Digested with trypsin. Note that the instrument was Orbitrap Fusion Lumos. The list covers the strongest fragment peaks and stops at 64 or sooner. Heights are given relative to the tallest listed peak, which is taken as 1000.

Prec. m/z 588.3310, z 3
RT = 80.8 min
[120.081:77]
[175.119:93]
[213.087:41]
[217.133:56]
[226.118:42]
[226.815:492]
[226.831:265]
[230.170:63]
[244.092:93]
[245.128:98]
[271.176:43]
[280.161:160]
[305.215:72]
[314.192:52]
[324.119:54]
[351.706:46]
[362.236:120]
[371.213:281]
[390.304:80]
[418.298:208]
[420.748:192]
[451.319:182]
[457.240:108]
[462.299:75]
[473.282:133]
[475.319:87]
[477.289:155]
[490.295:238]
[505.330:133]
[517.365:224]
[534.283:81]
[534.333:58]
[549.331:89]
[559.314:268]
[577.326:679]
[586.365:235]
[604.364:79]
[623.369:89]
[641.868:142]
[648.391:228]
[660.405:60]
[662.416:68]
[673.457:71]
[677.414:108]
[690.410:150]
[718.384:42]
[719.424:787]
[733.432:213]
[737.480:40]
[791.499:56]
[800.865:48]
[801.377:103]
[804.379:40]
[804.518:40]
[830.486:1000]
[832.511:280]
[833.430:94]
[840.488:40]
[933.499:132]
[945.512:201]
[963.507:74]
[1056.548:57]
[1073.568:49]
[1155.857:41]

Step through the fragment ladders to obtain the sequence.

At charge 3+, a precursor m/z of 588.3310 gives a neutral mass of 1761.971 Da.

y series, read from the C-terminus, beginning at water plus a proton (19.018):
y1 175.119: +156.101 = R
y ion 473.282: +298.163 = a stretch that the mass alone does not identify
y ion 586.365: +113.083 = L/I
y ion 733.432: +147.067 = F
y ion 830.486: +97.054 = P
y ion 945.512: +115.026 = D
y ion 1073.568: +128.056 = Q
How far from the last y ion to MH+? 689.41 = a stretch that the mass alone does not identify

b fragments, read from the N-terminus, starting with one proton (1.007):
b1 362.236: +361.229 = G with the terminal +304.21
b2 490.295: +128.059 = Q
b3 577.326: +87.031 = S
b4 690.410: +113.084 = L/I
b6 933.499: +243.089 = a gap that could be D + Q, or E + N, or G + W

Partial sequence: [TMTpro]-GQSLQDPFL{298.163}R. Read L as L or I.

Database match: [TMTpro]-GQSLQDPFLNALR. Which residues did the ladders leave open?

298.163 Da is NAL, whose residues add up to 298.164.
The whole peptide comes to 1761.970 Da, against 1761.971 measured.

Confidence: confident, 99%
Labelled peaks:
mz,ion
175.12,y1
473.28,y4
586.37,y5
733.43,y6
830.49,y7
945.51,y8
1073.57,y9
362.24,b1
490.30,b2
577.33,b3
690.41,b4
933.50,b6
271.18,y2-NH3
1056.55,y9-NH3
559.31,b3-H2O
462.30,a2
549.33,a3
662.42,a4
457.24,int(QSLQ)
120.08,immonium F
305.22,intact tag